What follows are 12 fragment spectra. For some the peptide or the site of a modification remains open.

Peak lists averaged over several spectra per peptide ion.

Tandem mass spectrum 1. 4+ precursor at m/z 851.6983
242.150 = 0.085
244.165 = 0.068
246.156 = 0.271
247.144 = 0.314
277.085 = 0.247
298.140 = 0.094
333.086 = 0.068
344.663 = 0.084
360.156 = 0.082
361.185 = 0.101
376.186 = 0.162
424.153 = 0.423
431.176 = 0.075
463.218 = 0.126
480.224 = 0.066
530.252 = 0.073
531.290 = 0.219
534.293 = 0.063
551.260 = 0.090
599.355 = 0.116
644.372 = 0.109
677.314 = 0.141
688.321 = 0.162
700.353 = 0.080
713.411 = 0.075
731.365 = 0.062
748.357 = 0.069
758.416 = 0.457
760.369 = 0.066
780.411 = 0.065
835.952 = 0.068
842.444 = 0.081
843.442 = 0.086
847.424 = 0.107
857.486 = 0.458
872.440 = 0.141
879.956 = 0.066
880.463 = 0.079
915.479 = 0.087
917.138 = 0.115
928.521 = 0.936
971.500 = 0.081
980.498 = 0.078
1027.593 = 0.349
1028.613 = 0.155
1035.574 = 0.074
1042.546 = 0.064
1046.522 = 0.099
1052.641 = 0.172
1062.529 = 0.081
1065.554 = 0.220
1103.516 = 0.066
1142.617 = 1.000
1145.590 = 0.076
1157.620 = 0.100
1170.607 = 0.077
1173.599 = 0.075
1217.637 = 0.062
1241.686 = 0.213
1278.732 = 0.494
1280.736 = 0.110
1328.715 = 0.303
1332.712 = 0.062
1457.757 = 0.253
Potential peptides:
- VIESLIHSGEPLGLEAGSKAELMAVLAHAGM(ox)TR: highly likely, 90%
Identified fragments:
mz,ion
1065.554,b10
688.321,y6
872.440,y8
917.138,y27³⁺
551.260,y5
915.479,y18²⁺
344.663,y6²⁺
971.500,y9
842.444,y25³⁺
880.463,y17²⁺ M+1
1173.599,y11
480.224,y4
879.956,y17²⁺
780.411,y23³⁺
1042.546,y10
1332.712,b13

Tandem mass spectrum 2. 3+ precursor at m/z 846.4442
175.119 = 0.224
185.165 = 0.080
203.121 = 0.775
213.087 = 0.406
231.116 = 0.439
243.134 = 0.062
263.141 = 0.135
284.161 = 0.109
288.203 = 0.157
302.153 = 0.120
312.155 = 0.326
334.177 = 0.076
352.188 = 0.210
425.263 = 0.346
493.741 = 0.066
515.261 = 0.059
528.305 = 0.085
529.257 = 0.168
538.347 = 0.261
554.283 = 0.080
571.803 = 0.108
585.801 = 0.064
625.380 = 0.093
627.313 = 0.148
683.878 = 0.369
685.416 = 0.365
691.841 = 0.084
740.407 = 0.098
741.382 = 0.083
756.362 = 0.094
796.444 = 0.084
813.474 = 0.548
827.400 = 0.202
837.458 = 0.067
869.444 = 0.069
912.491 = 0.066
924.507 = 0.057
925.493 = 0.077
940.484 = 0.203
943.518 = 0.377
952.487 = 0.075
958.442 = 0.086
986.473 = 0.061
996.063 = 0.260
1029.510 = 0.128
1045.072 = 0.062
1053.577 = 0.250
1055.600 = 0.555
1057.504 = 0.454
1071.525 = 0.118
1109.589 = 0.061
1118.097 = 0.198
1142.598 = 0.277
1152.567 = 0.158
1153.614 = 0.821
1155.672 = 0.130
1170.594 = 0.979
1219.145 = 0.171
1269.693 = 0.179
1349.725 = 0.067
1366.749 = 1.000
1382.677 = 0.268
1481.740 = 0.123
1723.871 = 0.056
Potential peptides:
- VMAEN(deam)GRLNALPDVLEQ(deam)FIHLR: about even, 50%
- VMAEN(deam)GRLN(deam)ALPDVLEQFIHLR: less likely, 25%
- VMAENGRLN(deam)ALPDVLEQ(deam)FIHLR: less likely, 10%
- VMAEN(deam)GR(cit)LNALPDVLEQFIHLR: less likely, 10%
Same sequence; the site is what is uncertain.
Identified fragments for the first candidate:
mz,ion
1170.594,b11
203.121,a2
1057.504,b10
231.116,b2
213.087,internal-PD
685.416,y5
425.263,y3
312.155,internal-PDV
1142.598,a11
1382.677,b13
538.347,y4
175.119,y1
529.257,b10²⁺
288.203,y2
1029.510,a10
1481.740,b14
302.153,b3
691.841,b13²⁺
741.382,b14²⁺
554.283,internal-PDVLE
925.493,y7-H2O
1349.725,y11-H2O
493.741,b9²⁺
585.801,b11²⁺
243.134,internal-LE
1045.072,y18-H2O²⁺
986.473,b9
1109.589,y19-H2O²⁺
1723.871,b16

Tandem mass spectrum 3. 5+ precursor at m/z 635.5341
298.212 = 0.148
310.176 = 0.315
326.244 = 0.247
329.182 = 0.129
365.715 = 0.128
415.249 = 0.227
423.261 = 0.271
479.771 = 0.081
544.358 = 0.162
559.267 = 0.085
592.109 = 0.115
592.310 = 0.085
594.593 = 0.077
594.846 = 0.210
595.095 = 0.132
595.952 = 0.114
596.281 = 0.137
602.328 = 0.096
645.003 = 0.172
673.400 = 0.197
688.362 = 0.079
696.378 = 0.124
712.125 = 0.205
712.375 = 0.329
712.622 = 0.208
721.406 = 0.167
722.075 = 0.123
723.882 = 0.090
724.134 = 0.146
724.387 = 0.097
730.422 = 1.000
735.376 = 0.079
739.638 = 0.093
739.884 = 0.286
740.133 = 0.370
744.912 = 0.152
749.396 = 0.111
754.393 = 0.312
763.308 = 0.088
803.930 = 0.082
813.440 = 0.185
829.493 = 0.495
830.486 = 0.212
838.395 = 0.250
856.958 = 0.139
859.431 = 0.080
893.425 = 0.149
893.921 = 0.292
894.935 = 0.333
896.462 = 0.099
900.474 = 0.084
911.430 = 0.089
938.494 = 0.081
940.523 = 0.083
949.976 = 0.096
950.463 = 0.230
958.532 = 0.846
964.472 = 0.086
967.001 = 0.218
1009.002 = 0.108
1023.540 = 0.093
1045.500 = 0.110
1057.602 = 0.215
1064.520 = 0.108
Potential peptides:
- TVQPLM(ox)KDGAALGYSHGFNIVEVGEQIRK: highly likely, 90%
Identified fragments:
mz,ion
730.422,y6
958.532,y8
829.493,y7
415.249,y7²⁺
967.001,y17²⁺
1057.602,y9
830.486,y7 M+1
673.400,y5
813.440,y14²⁺
645.003,y17³⁺
544.358,y4
744.912,y13²⁺
856.958,y15²⁺
329.182,b3
365.715,y6²⁺
1023.540,y18²⁺
940.523,y8-H2O
479.771,y8²⁺
938.494,y16²⁺

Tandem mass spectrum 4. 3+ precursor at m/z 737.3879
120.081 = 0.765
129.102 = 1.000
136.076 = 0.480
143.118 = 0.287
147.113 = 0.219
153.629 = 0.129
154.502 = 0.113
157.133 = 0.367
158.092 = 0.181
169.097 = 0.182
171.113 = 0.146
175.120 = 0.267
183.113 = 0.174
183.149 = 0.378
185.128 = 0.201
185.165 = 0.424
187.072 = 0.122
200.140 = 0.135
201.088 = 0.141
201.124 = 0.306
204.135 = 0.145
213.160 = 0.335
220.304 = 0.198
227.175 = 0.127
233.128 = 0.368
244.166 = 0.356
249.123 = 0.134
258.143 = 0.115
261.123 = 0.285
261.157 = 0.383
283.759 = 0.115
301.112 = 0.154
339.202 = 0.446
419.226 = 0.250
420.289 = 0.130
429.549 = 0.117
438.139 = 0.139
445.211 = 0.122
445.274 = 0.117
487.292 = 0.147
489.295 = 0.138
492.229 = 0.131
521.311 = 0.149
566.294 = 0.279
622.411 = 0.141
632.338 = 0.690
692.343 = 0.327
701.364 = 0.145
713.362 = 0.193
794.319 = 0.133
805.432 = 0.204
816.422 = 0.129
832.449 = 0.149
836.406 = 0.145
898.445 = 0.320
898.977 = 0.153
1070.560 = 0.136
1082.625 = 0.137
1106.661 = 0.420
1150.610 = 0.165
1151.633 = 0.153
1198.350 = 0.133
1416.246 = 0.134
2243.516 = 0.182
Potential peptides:
- VLAPINDFIN(deam)TLNAFFSAGGK: about even, 45%
- VLAPIN(deam)DFINTLNAFFSAGGK: about even, 40%
Same sequence; the site is what is uncertain.
Identified fragments for the first candidate:
mz,ion
129.102,y1-H2O
120.081,imm. F
185.165,a2
261.157,y3
213.160,b2
898.445,y9
566.294,y6
419.226,y5
147.113,y1
713.362,y7
204.135,y2

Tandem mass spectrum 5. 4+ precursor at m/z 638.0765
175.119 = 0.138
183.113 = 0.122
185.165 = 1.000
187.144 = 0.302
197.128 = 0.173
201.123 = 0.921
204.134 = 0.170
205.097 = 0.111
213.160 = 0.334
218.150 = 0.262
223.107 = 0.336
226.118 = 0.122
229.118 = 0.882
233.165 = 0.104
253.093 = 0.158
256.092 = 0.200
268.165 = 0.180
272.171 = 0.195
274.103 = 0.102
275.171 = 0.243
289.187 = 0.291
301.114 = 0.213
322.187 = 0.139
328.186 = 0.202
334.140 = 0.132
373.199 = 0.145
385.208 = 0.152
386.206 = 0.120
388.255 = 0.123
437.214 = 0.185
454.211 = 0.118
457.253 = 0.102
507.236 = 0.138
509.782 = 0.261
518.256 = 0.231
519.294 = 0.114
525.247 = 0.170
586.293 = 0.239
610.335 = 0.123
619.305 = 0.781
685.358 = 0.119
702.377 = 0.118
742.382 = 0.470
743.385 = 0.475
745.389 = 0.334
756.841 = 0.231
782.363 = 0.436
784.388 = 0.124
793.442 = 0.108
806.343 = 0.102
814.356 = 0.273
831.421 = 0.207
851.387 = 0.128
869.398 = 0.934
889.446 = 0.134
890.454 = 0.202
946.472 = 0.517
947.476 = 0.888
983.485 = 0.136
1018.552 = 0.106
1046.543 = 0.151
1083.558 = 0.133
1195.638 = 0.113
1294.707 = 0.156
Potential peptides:
- VIDGQINLRDAVN(deam)GTISYTNEAGK: almost certain, 98%
Identified fragments:
mz,ion
185.165,a2
869.398,y8
619.305,y6
782.363,y7
213.160,b2
275.171,y3
518.256,y5
301.114,internal-DGQ
328.186,b3
256.092,internal-N(deam)GT-H2O
204.134,y2
1294.707,b12
385.208,b4
851.387,y8-H2O
386.206,y4-H2O
1195.638,b11
274.103,internal-N(deam)GT

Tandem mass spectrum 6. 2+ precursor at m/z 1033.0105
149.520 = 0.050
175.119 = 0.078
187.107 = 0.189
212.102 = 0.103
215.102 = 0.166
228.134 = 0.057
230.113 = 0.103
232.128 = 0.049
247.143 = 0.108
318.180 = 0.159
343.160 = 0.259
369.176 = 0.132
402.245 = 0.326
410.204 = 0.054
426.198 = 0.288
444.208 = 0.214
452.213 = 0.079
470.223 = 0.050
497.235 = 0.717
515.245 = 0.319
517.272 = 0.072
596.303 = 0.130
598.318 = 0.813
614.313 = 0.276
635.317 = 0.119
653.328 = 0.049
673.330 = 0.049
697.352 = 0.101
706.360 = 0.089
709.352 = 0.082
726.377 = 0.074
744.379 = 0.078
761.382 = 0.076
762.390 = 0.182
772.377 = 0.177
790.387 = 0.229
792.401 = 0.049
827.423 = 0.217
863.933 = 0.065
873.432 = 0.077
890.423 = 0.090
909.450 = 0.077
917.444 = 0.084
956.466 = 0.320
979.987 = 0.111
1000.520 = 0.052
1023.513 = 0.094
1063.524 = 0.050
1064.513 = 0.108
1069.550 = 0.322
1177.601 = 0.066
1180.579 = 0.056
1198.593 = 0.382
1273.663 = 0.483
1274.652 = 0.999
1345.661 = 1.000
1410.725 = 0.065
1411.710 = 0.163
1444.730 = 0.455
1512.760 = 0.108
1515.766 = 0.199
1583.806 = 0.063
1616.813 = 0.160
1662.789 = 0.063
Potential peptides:
- VFAYATHPIFSGN(deam)AAN(deam)NLR: highly likely, 90%
Identified fragments:
mz,ion
402.245,y3
790.387,b7
762.390,a7
772.377,b7-H2O
318.180,b3
635.317,b6-H2O
247.143,b2
175.119,y1
517.272,y4
1000.520,b9
653.328,b6

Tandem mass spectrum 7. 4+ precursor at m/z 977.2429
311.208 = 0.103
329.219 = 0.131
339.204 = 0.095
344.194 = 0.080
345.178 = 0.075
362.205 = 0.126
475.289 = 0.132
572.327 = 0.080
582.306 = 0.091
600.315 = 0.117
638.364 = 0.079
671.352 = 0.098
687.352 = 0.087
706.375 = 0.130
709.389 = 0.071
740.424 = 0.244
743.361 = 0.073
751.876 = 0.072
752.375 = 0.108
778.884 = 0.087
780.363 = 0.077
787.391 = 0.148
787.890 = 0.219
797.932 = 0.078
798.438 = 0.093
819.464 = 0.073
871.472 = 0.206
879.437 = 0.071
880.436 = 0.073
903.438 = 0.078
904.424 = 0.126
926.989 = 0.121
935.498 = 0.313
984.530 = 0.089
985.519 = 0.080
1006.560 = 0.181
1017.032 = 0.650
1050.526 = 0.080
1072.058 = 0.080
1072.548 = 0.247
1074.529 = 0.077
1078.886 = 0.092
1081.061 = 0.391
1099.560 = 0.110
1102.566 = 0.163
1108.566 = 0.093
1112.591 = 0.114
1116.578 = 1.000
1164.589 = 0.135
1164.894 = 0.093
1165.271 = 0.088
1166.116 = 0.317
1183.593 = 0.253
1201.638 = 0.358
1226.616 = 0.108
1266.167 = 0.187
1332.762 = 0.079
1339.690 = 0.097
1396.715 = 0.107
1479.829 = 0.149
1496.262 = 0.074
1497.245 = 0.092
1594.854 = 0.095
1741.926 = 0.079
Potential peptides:
- VGSLGWAN(deam)KAQN(deam)FEAVAQYQFDFGLRPSLAYLQSK: almost certain, 98%
Identified fragments:
mz,ion
1116.578,y19²⁺
1017.032,y17²⁺
1081.061,y18²⁺
1201.638,y21²⁺
1166.116,y20²⁺
935.498,y16²⁺
1072.548,y18-NH3²⁺
740.424,y13²⁺
871.472,y15²⁺
1266.167,y22²⁺
1006.560,y9
1479.829,y13
475.289,y4
362.205,y3
926.989,y16-NH3²⁺
600.315,b6
671.352,b7
1339.690,y23²⁺
1594.854,y14
339.204,b4-H2O
798.438,y14²⁺ M+1
582.306,b6-H2O
572.327,a6
985.519,b10
344.194,y3-H2O
1072.058,y18-H2O²⁺
1332.762,y12
1741.926,y15
797.932,y14²⁺
345.178,y3-NH3
709.389,y6

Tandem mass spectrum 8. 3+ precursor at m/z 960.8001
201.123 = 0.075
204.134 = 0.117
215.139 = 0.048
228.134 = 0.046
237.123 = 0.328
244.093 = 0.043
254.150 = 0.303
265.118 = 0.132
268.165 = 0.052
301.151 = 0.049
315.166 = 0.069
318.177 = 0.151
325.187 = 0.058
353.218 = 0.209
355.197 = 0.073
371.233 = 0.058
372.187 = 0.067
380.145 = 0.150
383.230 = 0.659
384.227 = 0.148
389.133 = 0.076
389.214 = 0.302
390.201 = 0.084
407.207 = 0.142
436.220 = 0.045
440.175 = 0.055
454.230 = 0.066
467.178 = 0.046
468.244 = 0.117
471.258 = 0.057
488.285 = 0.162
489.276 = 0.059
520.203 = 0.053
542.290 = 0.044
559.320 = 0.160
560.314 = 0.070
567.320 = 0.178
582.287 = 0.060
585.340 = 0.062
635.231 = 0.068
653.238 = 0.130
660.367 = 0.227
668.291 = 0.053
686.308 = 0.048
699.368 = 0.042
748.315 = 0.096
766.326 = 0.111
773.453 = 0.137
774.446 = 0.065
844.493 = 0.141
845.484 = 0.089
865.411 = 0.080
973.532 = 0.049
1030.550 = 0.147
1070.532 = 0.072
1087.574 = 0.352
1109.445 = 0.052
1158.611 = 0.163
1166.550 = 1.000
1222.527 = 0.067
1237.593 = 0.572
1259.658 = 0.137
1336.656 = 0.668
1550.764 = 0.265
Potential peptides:
- TYDSADLN(deam)GGNLQTGLTAGGEALTAVANGK: more likely than not, 75%
- TYDSADLNGGN(deam)LQTGLTAGGEALTAVANGK: less likely, 20%
Same sequence; the site is what is uncertain.
Identified fragments for the first candidate:
mz,ion
1087.574,y12
237.123,a2
389.214,y4
660.367,y7
1158.611,y13
488.285,y5
559.320,y6
318.177,y3
380.145,b3
1030.550,y11
844.493,y9
773.453,y8
1259.658,y14
265.118,b2
653.238,b6
204.134,y2
766.326,b7
748.315,b7-H2O
845.484,y9 M+1
389.133,internal-DSAD
560.314,y6 M+1
635.231,b6-H2O
1222.527,b12
372.187,y4-NH3
774.446,y8 M+1
471.258,y5-NH3
520.203,b5-H2O
1109.445,b11
973.532,y10
301.151,y3-NH3
467.178,b4
542.290,y6-NH3
244.093,internal-GGE

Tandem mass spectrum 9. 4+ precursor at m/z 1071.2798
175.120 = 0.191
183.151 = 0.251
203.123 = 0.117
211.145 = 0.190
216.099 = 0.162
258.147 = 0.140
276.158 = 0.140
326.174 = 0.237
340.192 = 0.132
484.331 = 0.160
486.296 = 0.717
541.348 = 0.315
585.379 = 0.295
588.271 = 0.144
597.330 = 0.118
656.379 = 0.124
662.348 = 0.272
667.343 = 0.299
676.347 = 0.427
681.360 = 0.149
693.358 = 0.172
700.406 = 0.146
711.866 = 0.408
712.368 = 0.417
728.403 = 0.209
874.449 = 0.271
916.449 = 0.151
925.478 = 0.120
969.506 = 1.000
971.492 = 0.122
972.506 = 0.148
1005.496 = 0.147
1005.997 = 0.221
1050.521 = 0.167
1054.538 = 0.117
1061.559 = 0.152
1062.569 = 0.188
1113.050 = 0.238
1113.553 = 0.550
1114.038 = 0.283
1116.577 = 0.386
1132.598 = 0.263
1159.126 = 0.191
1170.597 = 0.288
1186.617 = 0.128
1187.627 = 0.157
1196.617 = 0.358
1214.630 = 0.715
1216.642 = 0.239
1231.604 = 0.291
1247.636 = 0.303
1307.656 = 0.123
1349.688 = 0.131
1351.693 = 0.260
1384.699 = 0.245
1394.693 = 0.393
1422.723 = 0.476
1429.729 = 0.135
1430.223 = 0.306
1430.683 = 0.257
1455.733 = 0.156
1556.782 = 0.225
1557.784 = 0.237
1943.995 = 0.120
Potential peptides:
- VMEGIRIENATHAPLDFDTN(deam)IATTITAHDAGYIN(deam)QPLEK: more likely than not, 80%
- VMEGIRIEN(deam)ATHAPLDFDTN(deam)IATTITAHDAGYINQPLEK: less likely, 10%
Same sequence; the site is what is uncertain.
Identified fragments for the first candidate:
mz,ion
486.296,y4
1214.630,b11
1422.723,b13
676.347,b12²⁺
712.368,y6-NH3
711.866,b13²⁺
1116.577,y10-NH3
1196.617,b11-H2O
667.343,b12-H2O²⁺
1231.604,y11-NH3
874.449,b16²⁺
1351.693,b12
183.151,internal-PL-CO
326.174,internal-PLD
1557.784,y14
211.145,internal-PL
1062.569,y9
1050.521,b29³⁺
972.506,y18²⁺
588.271,internal-PLDFD
276.158,y2
258.147,y2-H2O
340.192,internal-PLE
1943.995,y18
597.330,y5-NH3
203.123,a2

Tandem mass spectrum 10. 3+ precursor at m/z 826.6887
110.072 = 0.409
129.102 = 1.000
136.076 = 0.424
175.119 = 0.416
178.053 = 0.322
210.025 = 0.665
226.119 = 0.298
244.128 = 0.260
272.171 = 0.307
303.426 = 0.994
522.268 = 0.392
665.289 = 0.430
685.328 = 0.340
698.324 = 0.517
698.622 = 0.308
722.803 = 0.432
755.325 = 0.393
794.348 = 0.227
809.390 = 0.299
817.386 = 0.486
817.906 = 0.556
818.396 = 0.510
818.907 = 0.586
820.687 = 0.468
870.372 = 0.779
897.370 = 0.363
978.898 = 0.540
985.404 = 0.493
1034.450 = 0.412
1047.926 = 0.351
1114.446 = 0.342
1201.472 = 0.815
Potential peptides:
- VDGLHYFSDN(deam)KSEDGDQTYMR: almost certain, 99%
Identified fragments:
mz,ion
1201.472,y10
870.372,y7
978.898,y16²⁺
698.324,y5
985.404,y8
820.687,precursor-H2O³⁺
722.803,y12²⁺
665.289,y11²⁺
136.076,imm. Y
175.119,y1
1034.450,b9
110.072,imm. H
755.325,y19³⁺
522.268,b5
897.370,y15²⁺
1114.446,y9
685.328,b6
244.128,a3

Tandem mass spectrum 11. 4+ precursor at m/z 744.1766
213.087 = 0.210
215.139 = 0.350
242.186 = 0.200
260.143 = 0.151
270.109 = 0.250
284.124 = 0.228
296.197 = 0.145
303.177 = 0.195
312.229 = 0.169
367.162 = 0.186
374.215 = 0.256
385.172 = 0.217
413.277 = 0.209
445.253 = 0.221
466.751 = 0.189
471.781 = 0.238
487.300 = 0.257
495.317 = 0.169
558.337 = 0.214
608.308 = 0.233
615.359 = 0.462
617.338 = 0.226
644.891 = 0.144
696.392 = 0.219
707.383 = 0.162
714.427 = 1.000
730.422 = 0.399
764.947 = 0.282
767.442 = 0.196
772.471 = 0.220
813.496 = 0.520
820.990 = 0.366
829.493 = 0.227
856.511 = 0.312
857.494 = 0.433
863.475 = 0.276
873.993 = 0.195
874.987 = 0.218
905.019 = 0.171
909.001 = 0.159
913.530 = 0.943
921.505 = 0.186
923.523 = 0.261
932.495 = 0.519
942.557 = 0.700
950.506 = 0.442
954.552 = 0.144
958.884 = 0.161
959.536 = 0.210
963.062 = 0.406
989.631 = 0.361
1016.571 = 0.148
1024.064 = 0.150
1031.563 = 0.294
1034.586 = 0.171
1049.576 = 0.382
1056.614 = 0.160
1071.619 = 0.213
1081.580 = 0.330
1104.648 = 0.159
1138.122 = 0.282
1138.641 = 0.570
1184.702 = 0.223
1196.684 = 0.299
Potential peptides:
- VSGGLHGVGVSVVNALSQKLELVIQREGK: almost certain, 99%
Identified fragments:
mz,ion
913.530,y16²⁺
932.495,b11-H2O
950.506,b11
963.062,y17²⁺
730.422,y6
1049.576,b12
820.990,y14²⁺
856.511,y15²⁺
1031.563,b12-H2O
863.475,b10
608.308,b7
829.493,y7
617.338,y5
1184.702,y10
1071.619,y9
242.186,internal-KL
466.751,b11-H2O²⁺
905.019,y16-NH3²⁺
707.383,b8
958.884,y28³⁺
1016.571,b21²⁺
954.552,y17-NH3²⁺

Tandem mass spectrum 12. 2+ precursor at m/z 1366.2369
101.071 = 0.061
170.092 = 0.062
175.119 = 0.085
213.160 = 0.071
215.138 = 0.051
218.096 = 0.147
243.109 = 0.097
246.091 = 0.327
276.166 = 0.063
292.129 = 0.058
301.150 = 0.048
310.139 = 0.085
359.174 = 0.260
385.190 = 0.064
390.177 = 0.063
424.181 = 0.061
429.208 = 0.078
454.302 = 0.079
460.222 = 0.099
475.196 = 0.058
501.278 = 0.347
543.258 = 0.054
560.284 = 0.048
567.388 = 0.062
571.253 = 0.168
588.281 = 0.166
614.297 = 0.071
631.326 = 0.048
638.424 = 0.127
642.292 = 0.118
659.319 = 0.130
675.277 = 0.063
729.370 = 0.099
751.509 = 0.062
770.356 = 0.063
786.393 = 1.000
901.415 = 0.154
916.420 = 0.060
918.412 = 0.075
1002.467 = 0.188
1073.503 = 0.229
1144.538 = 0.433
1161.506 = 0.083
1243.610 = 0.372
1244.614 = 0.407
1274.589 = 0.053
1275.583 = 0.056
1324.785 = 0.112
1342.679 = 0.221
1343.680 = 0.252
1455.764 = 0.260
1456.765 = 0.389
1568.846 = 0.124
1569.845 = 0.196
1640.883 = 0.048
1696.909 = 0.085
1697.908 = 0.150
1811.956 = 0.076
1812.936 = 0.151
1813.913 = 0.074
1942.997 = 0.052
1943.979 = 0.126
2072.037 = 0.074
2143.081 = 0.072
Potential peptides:
- VLLQLALTQTKDPQQIQ(deam)QIFNQY: less likely, 25%
- VLLQLALTQTKDPQQIQQ(deam)IFNQY: less likely, 15%
- VLLQLALTQTKDPQQ(deam)IQQIFNQY: less likely, 15%
- VLLQLALTQTKDPQ(deam)QIQQIFNQY: less likely, 15%
Same sequence; the site is what is uncertain.
Identified fragments for the first candidate:
mz,ion
571.253,y4
638.424,b6
1324.785,b12
310.139,y2
454.302,b4
213.160,b2
567.388,b5
751.509,b7
101.071,imm. Q
424.181,y3
292.129,y2-H2O

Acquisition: Derived from Escherichia coli. The fragmentation method was HCD.